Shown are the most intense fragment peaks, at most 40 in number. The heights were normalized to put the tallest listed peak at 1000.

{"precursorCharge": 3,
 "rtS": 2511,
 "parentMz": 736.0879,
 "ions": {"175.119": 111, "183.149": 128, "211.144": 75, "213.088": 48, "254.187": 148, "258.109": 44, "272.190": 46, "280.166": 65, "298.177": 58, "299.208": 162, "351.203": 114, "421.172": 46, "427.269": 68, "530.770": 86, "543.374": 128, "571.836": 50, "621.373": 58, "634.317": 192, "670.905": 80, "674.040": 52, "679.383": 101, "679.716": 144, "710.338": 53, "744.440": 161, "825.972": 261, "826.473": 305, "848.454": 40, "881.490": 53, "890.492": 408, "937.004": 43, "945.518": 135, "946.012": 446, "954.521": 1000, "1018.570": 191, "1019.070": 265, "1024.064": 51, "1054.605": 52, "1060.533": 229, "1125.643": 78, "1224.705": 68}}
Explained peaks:
- 175.119: y1
- 258.109: QE internal
- 272.190: y4^2+
- 299.208: b2
- 421.172: QEY internal
- 427.269: b3
- 543.374: y4
- 571.836: y10^2+
- 621.373: y11^2+
- 670.905: y12^2+
- 679.383: y17^3+
- 679.716: y17^3+ 13C
- 744.440: y13^2+
- 825.972: y14^2+
- 826.473: y14^2+ 13C
- 881.490: y15-H2O^2+
- 890.492: y15^2+
- 945.518: y16-H2O^2+
- 946.012: y16-NH3^2+
- 954.521: y16^2+
- 1018.570: y17^2+
- 1019.070: y17^2+ 13C
- 1054.605: y9-NH3
- 1125.643: y10-NH3
- 1224.705: y11-NH3
Candidate: [Carbamidomethyl]-LKQEYFVVAATLQDVIRR (probable, 85%); or another sequence or form (unlikely, 15%)
Theoretical neutral mass: 2205.2270 Da; Mass error: +6.7 ppm; Cleavages seen: 10 of 17; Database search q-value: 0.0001; Neutral mass: 2205.242 Da; Order not shown by the fragments: A9-D14, V15-R17

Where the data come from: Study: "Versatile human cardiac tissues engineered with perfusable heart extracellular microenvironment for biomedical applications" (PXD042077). The sample is from Sus scrofa domesticus. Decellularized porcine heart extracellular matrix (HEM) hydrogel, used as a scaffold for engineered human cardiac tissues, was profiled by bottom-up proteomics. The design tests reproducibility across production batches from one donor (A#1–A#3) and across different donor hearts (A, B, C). The sample: material: decellularized heart extracellular matrix hydrogel. enzyme=trypsin. The fragmentation method was HCD, and the measurements were made on Q Exactive HF.